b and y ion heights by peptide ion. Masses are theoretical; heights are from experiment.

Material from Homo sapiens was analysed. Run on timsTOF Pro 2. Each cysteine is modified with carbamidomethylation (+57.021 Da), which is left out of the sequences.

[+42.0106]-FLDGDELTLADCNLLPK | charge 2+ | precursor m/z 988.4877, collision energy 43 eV
244.1656 100 y2
357.2496 58 y3
584.3766 46 y5
590.2457 42 b5
719.2883 72 b6
744.4073 65 y6
832.3723 30 b7
859.4342 78 y7
930.4713 42 y8
933.4200 14 b8
1043.5554 36 y9
1117.5411 47 b10
1144.6030 51 y10
1257.6871 37 y11
1386.7297 36 y12
1501.7567 53 y13
1619.7257 36 b14

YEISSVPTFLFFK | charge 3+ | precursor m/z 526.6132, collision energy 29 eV
293.1132 67 b2
294.1812 78 y2
406.1973 47 b3
441.2496 85 y3
450.2549 67 y7^2
493.2293 35 b4
554.3337 29 y4
580.2613 100 b5
701.4021 40 y5
802.4498 88 y6
899.5026 43 y7
998.5710 15 y8

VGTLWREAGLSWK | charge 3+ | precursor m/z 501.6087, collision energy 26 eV
333.1921 43 y2
420.2242 55 y3
473.7589 24 y8^2
533.3082 38 y4
566.7985 65 y9^2
585.8170 55 b11^2
590.3297 44 y5
623.3406 59 y10^2
661.3668 44 y6
673.8644 60 y11^2
702.3751 100 y12^2
713.4093 49 b6
790.4094 37 y7
1170.6266 11 b11
1245.6738 12 y10

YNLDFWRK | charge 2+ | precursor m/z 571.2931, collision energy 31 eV
278.1135 83 b2
303.2139 38 y2
391.1976 22 b3
489.2932 69 y3
506.2245 27 b4
636.3616 78 y4
653.2930 27 b5
751.3886 63 y5
839.3723 21 b6
864.4727 100 y6
978.5156 20 y7
995.4734 20 b7

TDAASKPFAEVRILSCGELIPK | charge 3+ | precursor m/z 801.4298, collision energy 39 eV
217.0819 28 b2
244.1656 36 y2
288.1190 48 b3
357.2496 23 y3
359.1561 53 b4
446.1881 53 b5
470.3337 16 y4
574.2831 15 b6
637.3304 9 b12^2
692.9027 31 y12^2
750.4145 24 b14^2
757.4240 48 y13^2
792.9425 19 y14^2
793.9305 28 b15^2
816.4284 14 y7
818.4043 23 b8
873.9458 28 b16^2
902.4565 25 b17^2
915.0031 100 y16^2
966.9778 25 b18^2
979.0506 23 y17^2
1016.5445 20 y9
1018.4840 16 b10
1022.5666 41 y18^2
1023.5198 25 b19^2
1058.0852 20 y19^2
1080.0619 57 b20^2
1093.6038 26 y20^2
1586.8536 13 b15

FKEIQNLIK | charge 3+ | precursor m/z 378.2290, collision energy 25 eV
276.1707 100 b2
405.2133 64 b3
487.3239 76 y4
493.3057 97 y8^2
518.2973 59 b4
615.3824 47 y5
760.3988 62 b6

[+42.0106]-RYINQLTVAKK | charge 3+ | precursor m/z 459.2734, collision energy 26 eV
275.2078 54 y2
330.2262 70 y6^2
359.1876 66 b5^2
445.3133 66 y4
466.2534 53 b7^2
551.3062 52 b9^2
589.3093 28 b4
659.4451 94 y6
717.3679 100 b5
931.4996 47 b7
1101.6051 23 b9

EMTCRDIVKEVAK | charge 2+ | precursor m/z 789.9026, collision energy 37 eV
317.2183 61 y3
446.2609 71 y4
574.3559 99 y5
673.4243 54 y6
793.2968 39 b6
906.3808 61 b7
1005.4492 37 b8
1133.5442 35 b9
1262.5868 100 b10
1361.6552 65 b11